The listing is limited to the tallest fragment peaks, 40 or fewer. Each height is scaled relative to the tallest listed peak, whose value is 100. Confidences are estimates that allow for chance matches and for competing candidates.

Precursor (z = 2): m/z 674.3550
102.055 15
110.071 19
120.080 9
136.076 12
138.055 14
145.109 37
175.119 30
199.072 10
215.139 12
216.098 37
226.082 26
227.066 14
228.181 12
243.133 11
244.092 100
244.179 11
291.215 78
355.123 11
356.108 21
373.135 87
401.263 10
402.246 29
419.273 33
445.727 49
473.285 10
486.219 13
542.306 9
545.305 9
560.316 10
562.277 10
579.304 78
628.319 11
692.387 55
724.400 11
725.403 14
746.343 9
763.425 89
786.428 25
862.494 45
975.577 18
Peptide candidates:
1. NEELVALC[Carbamidomethyl]QK[iTRAQ4plex] | 0.99
PTMs: carbamidomethylation on C8 and an iTRAQ 4-plex tag on K10; Elemental formula: C54[13C]3H98N15[15N]O19S; Theoretical neutral mass: 1346.6986 Da; Intensity explained: 75%; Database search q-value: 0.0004; From protein: Beta-defensin 15 (Defb15, Q8R2I5); Organism: Mus musculus; Neutral mass: 1346.695 Da; Residues whose order the peaks leave open: N1-E2
Annotation:
102.055 15 imm E
110.071 19 unknown
120.080 9 unknown
136.076 12 unknown
138.055 14 unknown
145.109 37 whole tag
175.119 30 unknown
199.072 10 unknown
215.139 12 int EL-CO
216.098 37 a2
226.082 26 b2-H2O
227.066 14 b2-NH3
228.181 12 unknown
243.133 11 int EL
244.092 100 b2
244.179 11 unknown
291.215 78 y1
355.123 11 b3-H2O
356.108 21 b3-NH3
373.135 87 b3
401.263 10 y2-H2O
402.246 29 y2-NH3
419.273 33 y2
445.727 49 unknown
473.285 10 unknown
486.219 13 b4
542.306 9 unknown
545.305 9 unknown
560.316 10 unknown
562.277 10 y3-NH3
579.304 78 y3
628.319 11 unknown
692.387 55 y4
724.400 11 unknown
725.403 14 unknown
746.343 9 unknown
763.425 89 y5
786.428 25 unknown
862.494 45 y6
975.577 18 y7

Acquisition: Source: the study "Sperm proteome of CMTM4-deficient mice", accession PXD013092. The sample was sourced from Mus musculus. The proteins had been digested by trypsin. Analysis was carried out on Q Exactive.